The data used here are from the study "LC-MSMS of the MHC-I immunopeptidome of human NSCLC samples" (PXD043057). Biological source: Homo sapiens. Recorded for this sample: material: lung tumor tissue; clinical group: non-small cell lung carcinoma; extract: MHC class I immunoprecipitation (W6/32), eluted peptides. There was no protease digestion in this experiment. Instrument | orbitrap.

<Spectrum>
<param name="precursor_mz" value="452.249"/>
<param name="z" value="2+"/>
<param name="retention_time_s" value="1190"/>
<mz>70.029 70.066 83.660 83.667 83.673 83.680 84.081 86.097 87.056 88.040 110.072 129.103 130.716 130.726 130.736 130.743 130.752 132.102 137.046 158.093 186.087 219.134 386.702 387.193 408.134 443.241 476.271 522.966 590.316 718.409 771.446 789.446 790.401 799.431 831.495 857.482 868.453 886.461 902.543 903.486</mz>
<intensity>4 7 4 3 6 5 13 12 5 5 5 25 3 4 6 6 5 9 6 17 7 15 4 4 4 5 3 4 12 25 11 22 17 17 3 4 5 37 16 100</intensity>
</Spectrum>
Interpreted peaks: 132.102 y1, 219.134 y2, 476.271 y4, 590.316 y5, 718.409 y6, 789.446 y7, 186.087 b2, 386.702 b7++, 87.056 a1, 158.093 a2, 443.241 parent-H2O++, 903.486 parent, 84.081 imm(K-NH3), 86.097 imm(L/I)
What it could be:
1) NAKNKESL (high, 99%)
Formula: C37H66N12O14 | Theoretical neutral mass: 902.4821 Da | Matched intensity: 53%